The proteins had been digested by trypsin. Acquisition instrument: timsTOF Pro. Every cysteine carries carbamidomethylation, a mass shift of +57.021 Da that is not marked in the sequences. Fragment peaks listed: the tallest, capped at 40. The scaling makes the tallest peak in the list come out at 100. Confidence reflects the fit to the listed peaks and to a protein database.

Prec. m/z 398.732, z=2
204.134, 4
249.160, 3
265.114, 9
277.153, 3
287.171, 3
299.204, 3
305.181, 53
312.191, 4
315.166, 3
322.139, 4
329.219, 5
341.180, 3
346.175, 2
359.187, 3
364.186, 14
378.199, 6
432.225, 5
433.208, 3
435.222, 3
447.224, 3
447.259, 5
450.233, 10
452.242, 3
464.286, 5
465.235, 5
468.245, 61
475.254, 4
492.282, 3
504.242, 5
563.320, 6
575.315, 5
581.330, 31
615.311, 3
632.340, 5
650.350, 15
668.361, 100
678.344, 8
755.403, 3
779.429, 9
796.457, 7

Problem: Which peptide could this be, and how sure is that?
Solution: KSLYTGK
ID confidence: 99%

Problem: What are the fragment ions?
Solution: y2 at 204.134, LY-CO internal at 249.160, LY internal at 277.153, y3-H2O at 287.171, y3 at 305.181, b3-NH3 at 312.191, YTG internal at 322.139, b3 at 329.219, SLY-H2O internal at 346.175, SLY internal at 364.186, LYTG internal at 435.222, y4-H2O at 450.233, a4 at 464.286, SLYT internal at 465.235, y4 at 468.245, b4-NH3 at 475.254, b4 at 492.282, y5-H2O at 563.320, b5-H2O at 575.315, y5 at 581.330, b6-H2O at 632.340, b6 at 650.350, y6 at 668.361, parent at 796.457